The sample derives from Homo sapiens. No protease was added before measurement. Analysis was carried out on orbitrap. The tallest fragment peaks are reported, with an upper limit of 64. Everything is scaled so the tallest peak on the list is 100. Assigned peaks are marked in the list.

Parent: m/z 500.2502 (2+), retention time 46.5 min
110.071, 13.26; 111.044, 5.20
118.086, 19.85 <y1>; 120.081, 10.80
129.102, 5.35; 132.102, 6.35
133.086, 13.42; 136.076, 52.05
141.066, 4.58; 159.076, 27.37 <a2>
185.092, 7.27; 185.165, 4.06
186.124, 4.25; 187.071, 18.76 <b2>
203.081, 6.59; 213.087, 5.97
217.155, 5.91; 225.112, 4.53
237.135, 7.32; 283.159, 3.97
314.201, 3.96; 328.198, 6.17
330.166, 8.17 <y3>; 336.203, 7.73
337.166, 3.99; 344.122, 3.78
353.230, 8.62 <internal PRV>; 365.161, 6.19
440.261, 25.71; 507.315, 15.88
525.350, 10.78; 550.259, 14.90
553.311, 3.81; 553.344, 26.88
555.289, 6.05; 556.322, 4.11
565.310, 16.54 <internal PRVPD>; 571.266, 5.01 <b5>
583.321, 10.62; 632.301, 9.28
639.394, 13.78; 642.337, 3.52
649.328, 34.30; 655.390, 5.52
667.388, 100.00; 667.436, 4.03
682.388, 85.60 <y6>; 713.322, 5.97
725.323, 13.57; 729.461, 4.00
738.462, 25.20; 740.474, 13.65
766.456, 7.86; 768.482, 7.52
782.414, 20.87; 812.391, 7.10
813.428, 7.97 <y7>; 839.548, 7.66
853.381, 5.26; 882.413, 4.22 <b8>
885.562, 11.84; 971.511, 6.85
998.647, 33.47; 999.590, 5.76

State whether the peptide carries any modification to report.
Nope.

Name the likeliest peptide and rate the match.
DAMPRVPDV
Certainty: almost certain, 99%
Runners-up: none